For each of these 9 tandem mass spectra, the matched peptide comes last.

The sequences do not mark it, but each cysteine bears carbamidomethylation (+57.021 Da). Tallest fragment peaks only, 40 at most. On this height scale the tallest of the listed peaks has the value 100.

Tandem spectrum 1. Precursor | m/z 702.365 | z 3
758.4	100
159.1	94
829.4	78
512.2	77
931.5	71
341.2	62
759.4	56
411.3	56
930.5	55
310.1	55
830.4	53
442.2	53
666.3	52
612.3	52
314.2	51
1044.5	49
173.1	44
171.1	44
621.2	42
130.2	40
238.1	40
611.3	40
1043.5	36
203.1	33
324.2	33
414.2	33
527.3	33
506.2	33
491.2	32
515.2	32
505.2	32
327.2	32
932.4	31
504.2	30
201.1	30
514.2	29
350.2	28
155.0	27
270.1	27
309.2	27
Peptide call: VTMAFAPGTWLTAFVTTYK
Confidence: very strong
Also possible: -
Ion assignments:
758.4	y6
159.1	Imm-W
829.4	y7
512.2	y4
759.4	y6 isotope
411.3	y3
930.5	y8
310.1	y2
830.4	y7 isotope
666.3	y11++
173.1	a2
621.2	b6
611.3	y5
1043.5	y9
201.1	b2

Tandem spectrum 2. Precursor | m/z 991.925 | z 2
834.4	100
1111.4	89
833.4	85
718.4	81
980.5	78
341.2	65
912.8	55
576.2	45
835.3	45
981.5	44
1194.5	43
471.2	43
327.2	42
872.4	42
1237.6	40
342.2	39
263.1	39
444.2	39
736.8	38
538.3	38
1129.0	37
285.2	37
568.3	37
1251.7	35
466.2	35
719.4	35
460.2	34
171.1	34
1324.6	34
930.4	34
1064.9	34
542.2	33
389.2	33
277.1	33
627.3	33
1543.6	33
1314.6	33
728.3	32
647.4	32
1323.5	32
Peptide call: FDIGYEM[+15.9949]MFDAAQCIR
Confidence: strong
Also possible: -
Ion assignments:
1111.4	y9
833.4	y7
718.4	y6
980.5	y8
576.2	y4
981.5	y8 isotope
872.4	b7
263.1	b2
568.3	a5
719.4	y6 isotope
647.4	y5

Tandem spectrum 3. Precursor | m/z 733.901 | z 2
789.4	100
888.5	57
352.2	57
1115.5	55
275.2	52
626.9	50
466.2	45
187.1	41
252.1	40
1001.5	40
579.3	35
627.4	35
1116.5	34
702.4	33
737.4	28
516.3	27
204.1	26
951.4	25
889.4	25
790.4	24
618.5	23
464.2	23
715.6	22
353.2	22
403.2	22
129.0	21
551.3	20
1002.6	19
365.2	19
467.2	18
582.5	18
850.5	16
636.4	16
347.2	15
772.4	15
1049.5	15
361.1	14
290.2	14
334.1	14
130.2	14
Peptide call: TIHNLVSGELQAGK
Confidence: very strong
Also possible: -
Ion assignments:
789.4	y8
888.5	y9
352.2	b3
1115.5	y11
275.2	y3
626.9	y12++
466.2	b4
187.1	a2
1001.5	y10
579.3	b5
1116.5	y11 isotope
702.4	y7
737.4	a7
516.3	y5
204.1	y2
951.4	b9
889.4	y9 isotope
790.4	y8 isotope
403.2	y4
129.0	y1-H2O
551.3	a5
1002.6	y10 isotope
467.2	b4 isotope
772.4	y8-NH3
334.1	b3-H2O

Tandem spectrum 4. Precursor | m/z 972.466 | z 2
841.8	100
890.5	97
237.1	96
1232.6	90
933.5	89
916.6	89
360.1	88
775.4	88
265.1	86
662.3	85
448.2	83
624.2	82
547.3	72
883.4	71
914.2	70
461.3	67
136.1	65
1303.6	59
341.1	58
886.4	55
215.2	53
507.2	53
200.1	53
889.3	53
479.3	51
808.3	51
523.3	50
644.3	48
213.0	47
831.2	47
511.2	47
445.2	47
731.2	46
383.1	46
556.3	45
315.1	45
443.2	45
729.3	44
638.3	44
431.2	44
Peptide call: YTITYAGNDGIIDVDDAK
Confidence: strong
Also possible: -
Ion assignments:
237.1	a2
360.1	b3-H2O
775.4	y7
265.1	b2
662.3	y6
448.2	y4
624.2	b5-H2O
547.3	y5
200.1	y2-H2O
479.3	b4

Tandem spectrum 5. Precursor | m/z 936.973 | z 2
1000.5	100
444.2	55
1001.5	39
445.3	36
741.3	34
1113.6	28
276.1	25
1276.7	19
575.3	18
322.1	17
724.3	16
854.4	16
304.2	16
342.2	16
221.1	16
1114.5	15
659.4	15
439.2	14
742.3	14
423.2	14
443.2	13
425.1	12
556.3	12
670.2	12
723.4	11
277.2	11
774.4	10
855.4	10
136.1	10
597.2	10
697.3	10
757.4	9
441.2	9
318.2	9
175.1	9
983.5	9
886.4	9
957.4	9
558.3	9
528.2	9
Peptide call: YGTFQYLPEDTLNAIK
Confidence: very strong
Also possible: -
Ion assignments:
1000.5	y9
1001.5	y9 isotope
1113.6	y10
1276.7	y11
322.1	b3
304.2	b3-H2O
221.1	b2
1114.5	y10 isotope
659.4	y6
774.4	y7
597.2	b5
757.4	y7-NH3
441.2	a4
983.5	y9-NH3
886.4	y8-NH3
558.3	y5

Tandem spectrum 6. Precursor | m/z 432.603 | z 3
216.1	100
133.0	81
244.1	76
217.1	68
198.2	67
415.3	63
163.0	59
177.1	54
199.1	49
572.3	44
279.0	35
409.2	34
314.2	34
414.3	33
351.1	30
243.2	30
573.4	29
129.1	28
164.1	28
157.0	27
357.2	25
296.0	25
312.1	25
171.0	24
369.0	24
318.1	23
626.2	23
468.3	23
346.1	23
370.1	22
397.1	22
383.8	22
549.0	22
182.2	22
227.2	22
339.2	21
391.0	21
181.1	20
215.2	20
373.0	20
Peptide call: ELALLALSQLPK
Confidence: strong
Also possible: -
Ion assignments:
244.1	y2
572.3	y5
409.2	b4-H2O
314.2	b3
243.2	b2
129.1	y1-H2O
357.2	y3
468.3	y4-NH3
215.2	a2

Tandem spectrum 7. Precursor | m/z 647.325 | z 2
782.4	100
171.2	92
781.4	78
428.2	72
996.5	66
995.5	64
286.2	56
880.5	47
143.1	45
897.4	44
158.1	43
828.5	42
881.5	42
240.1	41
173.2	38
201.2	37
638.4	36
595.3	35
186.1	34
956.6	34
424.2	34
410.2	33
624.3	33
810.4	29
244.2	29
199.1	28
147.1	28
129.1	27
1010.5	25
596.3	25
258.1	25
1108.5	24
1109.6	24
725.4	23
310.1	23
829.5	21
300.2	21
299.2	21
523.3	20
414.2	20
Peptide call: NALDVGEYSIGR
Confidence: strong
Also possible: -
Ion assignments:
781.4	y7
995.5	y9
880.5	y8
158.1	a2
638.4	parent-H2O++
595.3	y5
186.1	b2
1108.5	y10
299.2	b3
414.2	b4

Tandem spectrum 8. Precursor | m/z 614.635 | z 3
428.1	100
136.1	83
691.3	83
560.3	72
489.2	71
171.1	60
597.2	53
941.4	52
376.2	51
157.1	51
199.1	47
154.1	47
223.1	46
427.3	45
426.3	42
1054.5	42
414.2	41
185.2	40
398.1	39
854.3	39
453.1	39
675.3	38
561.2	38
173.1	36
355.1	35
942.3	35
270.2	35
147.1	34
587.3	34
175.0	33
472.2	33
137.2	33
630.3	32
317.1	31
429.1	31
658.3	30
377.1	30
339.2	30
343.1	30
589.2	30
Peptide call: ATMANWLLSYMAINDK
Confidence: very strong
Also possible: -
Ion assignments:
136.1	Imm-Y
691.3	y6
560.3	y5
489.2	y4 or b5
941.4	y8
376.2	y3
1054.5	y9
854.3	y7
675.3	b6
173.1	b2
942.3	y8 isotope
147.1	y1
472.2	b5-NH3 or y4-NH3

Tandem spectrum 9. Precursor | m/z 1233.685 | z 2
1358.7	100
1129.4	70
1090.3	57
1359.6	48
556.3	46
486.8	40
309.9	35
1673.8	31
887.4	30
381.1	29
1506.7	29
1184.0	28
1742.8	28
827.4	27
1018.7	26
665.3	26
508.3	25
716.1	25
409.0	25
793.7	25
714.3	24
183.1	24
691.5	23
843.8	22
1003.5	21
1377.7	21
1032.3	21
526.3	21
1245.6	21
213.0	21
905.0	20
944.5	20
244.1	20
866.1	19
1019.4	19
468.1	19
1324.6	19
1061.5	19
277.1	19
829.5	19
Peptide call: GVEPTPLVDTVISLTGFALVGGPAR
Confidence: strong
Also possible: -
Ion assignments:
1358.7	y14
1359.6	y14 isotope
556.3	y6
1673.8	y17
887.4	y9
1245.6	y13
944.5	y10

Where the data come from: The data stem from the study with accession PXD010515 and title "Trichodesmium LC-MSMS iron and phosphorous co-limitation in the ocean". Source organism: Trichodesmium erythraeum IMS101. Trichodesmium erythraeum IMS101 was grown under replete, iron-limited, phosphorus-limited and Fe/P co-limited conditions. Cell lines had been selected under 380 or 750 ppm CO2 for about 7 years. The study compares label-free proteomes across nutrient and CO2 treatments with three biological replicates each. Experimental condition: strain: IMS101. Digestion protease: trypsin. Instrument for these spectra: Orbitrap Fusion. Fragments were measured at unit resolution, so match them within 0.5 m/z.